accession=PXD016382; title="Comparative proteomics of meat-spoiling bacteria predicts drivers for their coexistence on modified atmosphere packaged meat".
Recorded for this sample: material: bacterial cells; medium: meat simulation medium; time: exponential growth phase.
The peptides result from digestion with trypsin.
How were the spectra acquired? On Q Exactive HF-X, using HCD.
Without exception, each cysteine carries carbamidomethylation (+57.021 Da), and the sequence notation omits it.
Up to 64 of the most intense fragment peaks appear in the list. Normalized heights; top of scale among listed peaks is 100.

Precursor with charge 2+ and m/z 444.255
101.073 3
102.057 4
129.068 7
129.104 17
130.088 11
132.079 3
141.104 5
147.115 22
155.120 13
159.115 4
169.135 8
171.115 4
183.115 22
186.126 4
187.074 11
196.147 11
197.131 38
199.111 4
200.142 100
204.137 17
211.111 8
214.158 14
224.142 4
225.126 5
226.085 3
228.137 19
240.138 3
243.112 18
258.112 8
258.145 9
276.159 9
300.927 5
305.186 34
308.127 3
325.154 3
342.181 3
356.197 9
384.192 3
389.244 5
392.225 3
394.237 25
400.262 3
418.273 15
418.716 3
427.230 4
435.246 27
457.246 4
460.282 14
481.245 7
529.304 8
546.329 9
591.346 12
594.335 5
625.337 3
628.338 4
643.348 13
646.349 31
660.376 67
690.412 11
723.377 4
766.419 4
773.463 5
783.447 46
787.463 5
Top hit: NLNQLTGK
Estimated confidence: 99%
Theoretical neutral mass: 886.4872 Da
Explained intensity: 49%
Bond coverage: 7 of 7
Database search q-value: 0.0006
Neutral mass: 886.495 Da
Assigned peaks:
immonium Q	101.073
y1-H2O	129.104
y1-NH3	130.088
y1	147.115
y2-H2O	186.126
a2	200.142
y2	204.137
b2-NH3	211.111
b2	228.137
internal NQ	243.112
y3	305.186
b3-NH3	325.154
b3	342.181
internal LNQ	356.197
y4-H2O	400.262
y4	418.273
internal NQLT	457.246
y5-NH3	529.304
y5	546.329
y6-NH3	643.348
y6	660.376
y7	773.463